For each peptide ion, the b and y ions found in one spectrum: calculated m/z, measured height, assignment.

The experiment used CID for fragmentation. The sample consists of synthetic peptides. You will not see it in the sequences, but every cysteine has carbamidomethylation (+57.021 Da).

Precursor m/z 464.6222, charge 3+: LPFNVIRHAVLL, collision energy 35
211.14   2 b2+
245.19   14 y2+
420.76   27 b7++
489.29   3 b8++
517.83   10 y9++
524.81   27 b9++
574.34   77 b10++
591.36   32 y10++
630.88   100 b11++
639.89   41 y11++

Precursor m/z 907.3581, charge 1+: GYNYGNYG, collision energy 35
335.14   8 b3+
410.17   5 y4+
498.20   22 b4+
555.22   12 b5+
573.23   32 y5+
669.26   35 b6+
687.27   35 y6+
832.33   100 b7+

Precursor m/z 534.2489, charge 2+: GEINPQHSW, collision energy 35
187.07   8 b2+
205.10   8 y1+
292.13   10 y2+
300.16   14 b3+
327.65   2 y5++
384.67   3 y6++
414.20   28 b4+
429.19   14 y3+
432.20   3 b8++
441.22   38 y7++
511.25   6 b5+
557.25   2 y4+
639.31   7 b6+
654.30   100 y5+
768.34   46 y6+
776.37   7 b7+
863.40   14 b8+
881.43   11 y7+

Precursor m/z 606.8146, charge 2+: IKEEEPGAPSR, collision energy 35
242.19   9 b2+
244.13   1 y5++
262.15   2 y2+
357.18   1 y7++
359.20   16 y3+
371.23   7 b3+
430.24   2 y4+
476.24   2 b9++
486.23   2 y9++
487.26   7 y5+
500.27   6 b4+
519.76   4 b10++
550.27   22 y10++
584.32   100 y6+
629.31   22 b5+
713.36   17 y7+
726.37   7 b6+
783.39   2 b7+
842.40   19 y8+
854.43   14 b8+
971.44   59 y9+
1038.51   1 b10+

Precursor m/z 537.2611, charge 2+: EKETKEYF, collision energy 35
166.09   50 y1+
244.62   33 b4++
329.15   50 y2+
387.19   17 b3+
454.72   67 b7++
472.74   83 y7++
586.29   17 y4+
687.33   50 y5+
816.38   100 y6+
908.44   33 b7+

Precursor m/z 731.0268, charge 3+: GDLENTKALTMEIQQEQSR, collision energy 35
260.13   1 y4++
262.15   8 y2+
286.14   3 b3+
379.69   4 b7++
388.19   4 y6++
390.21   7 y3+
415.18   5 b4+
444.73   7 y7++
509.25   4 y8++
519.25   25 y4+
522.27   5 b10++
529.23   4 b5+
574.77   7 y9++
587.79   7 b11++
625.30   11 y10++
630.27   13 b6+
647.31   34 y5+
652.31   20 b12++
681.84   13 y11++
708.86   100 b13++
717.36   9 y12++
758.37   13 b7+
772.88   13 b14++
775.37   29 y6+
781.40   7 y13++
829.41   5 b8+
831.93   3 y14++
836.91   16 b15++
888.45   20 y7+
901.44   24 b16++
942.49   13 b9+
953.47   7 y16++
965.46   36 b17++
1008.98   13 b18++
1010.01   14 y17++
1017.50   8 y8+
1043.54   11 b10+
1148.54   3 y9+
1174.58   7 b11+
1249.58   3 y10+
1303.62   5 b12+
1416.70   4 b13+

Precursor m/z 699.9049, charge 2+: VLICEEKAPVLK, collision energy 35
213.16   7 b2+
260.20   12 y2+
326.24   6 b3+
328.23   2 y6++
359.27   3 y3+
456.32   33 y4+
457.27   11 y8++
472.25   2 b8++
486.27   5 b4+
520.78   6 b9++
527.36   23 y5+
537.29   41 y9++
570.31   7 b10++
593.83   100 y10++
615.32   7 b5+
626.85   4 b11++
650.37   25 y11++
655.45   25 y6+
744.36   9 b6+
784.49   16 y7+
872.45   6 b7+
913.54   22 y8+
943.49   35 b8+
1040.54   7 b9+
1073.57   31 y9+
1139.61   15 b10+
1186.65   14 y10+
1252.70   19 b11+

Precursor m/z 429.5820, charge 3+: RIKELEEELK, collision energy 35
147.11   15 y1+
195.12   5 y3++
199.65   1 b3++
260.20   100 y2+
264.17   12 b4++
270.19   22 b2+
320.71   20 b5++
380.71   7 y6++
385.23   13 b6++
389.24   8 y3+
398.29   33 b3+
449.75   13 b7++
509.28   12 y8++
514.27   88 b8++
518.28   29 y4+
527.33   19 b4+
565.82   2 y9++
570.82   36 b9++
640.41   9 b5+
647.32   33 y5+
760.41   12 y6+
769.46   7 b6+
889.45   2 y7+
898.50   4 b7+
1027.54   2 b8+